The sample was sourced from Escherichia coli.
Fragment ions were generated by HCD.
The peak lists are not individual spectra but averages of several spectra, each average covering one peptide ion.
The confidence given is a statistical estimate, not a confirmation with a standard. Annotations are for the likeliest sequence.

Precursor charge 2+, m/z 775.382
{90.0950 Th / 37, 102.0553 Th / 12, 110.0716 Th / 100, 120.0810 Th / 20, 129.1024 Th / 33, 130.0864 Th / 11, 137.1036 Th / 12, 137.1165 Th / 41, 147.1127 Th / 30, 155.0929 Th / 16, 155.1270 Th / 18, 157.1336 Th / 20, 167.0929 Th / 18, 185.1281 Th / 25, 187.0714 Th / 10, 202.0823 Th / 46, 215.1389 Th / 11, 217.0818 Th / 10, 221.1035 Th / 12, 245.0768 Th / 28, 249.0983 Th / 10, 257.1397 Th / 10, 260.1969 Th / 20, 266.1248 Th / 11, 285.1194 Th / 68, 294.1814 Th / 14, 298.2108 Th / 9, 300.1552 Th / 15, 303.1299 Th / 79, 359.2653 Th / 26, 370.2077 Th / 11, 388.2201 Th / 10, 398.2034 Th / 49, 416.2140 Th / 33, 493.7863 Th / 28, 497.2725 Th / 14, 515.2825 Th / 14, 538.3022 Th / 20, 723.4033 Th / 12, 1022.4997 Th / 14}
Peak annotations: y1 +K(+8) 155.1270, y9 1022.4997, b2 +LA 185.1281, b3 +D 300.1552, y1-18 137.1165, a2 157.1336, imm E 102.0553
Putative peptide: LADEVDESAK(+8)EAEK(+8)
Estimated confidence: 90%
Mods: a heavy SILAC label on K10 and a heavy SILAC label on K14; Molecular formula: C51[13C]12H104N12[15N]4O28; Intensity explained: 15%; Cleavages seen: 4 of 13; Organism: Escherichia coli